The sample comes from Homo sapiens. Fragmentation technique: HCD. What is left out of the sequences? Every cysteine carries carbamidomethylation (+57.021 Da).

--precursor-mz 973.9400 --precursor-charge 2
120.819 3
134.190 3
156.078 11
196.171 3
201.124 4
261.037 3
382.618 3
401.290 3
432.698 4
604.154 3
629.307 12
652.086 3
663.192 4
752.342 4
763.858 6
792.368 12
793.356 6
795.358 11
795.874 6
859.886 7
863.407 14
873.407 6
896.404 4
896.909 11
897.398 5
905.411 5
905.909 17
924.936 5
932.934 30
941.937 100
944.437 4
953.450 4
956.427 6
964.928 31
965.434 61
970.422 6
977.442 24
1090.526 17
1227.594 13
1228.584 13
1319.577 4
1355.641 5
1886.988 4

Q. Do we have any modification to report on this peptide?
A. Yes, it carries oxidation on M5.

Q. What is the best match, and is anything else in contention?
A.
1) EVESM[+15.9949]GAHLNAYSTREH, secure, 99%

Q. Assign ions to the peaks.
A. 156.078 is y1; 629.307 is y5; 792.368 is y6; 863.407 is y7; 977.442 is y8; 1090.526 is y9; 1227.594 is y10; 1355.641 is y12; 795.358 is y14++; 859.886 is y15++; 970.422 is b9; 896.404 is b16++; 201.124 is a2; 941.937 is prec-CH4SO++; 964.928 is prec-H2O++; 965.434 is prec-NH3++

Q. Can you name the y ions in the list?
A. y1, y5, y6, y7, y8, y9, y10, y12, y14 and y15.